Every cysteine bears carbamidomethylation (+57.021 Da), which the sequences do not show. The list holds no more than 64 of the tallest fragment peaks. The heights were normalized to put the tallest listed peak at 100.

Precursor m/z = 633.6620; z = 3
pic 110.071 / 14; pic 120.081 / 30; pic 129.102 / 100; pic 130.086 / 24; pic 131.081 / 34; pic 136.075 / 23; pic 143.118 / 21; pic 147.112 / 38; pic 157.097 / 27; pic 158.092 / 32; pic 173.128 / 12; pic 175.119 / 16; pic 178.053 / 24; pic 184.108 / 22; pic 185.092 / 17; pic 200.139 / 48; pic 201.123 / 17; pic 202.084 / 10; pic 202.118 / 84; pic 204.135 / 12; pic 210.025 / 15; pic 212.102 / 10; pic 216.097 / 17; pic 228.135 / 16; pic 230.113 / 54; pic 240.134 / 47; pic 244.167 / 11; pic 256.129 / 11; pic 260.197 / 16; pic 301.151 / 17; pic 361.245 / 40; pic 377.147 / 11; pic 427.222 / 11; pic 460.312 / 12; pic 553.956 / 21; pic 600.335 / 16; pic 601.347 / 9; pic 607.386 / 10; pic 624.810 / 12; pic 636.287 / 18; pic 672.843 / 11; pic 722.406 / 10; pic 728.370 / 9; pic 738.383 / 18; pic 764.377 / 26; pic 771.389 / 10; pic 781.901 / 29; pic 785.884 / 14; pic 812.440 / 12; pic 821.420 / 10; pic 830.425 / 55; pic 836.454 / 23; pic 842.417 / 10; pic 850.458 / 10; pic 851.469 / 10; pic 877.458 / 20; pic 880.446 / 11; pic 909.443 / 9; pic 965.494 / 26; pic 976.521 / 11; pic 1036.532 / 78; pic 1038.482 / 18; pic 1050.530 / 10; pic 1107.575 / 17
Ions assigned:
mz,ion
147.11,y1
636.29,y6
764.38,y7
877.46,y8
976.52,y9
738.38,y13(2+)
781.90,y14(2+)
830.43,y15(2+)
553.96,y15(3+)
240.13,b2
129.10,y1-18
130.09,y1-17
821.42,y15-18(2+)
427.22,internal PSLE
Match: (-17.03)-QKPSLEEQVIKESDASK, 0.99
Modified residues: cyclisation to pyroglutamate on the N-terminus; Calculated monoisotopic mass: 1897.9633 Da; Bonds covered: 8 of 16; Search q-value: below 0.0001; Protein: Kinectin (Ktn1, Q61595); Position in protein: 121-137

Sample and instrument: The analysed material came from Mus musculus. The sample: material: keratinocytes; genotype: Cre-inducible TurboID-MAP3K1 transgenic. Proteins were proteolysed with trypsin. Instrument used: Orbitrap Eclipse. Fragmentation used: HCD.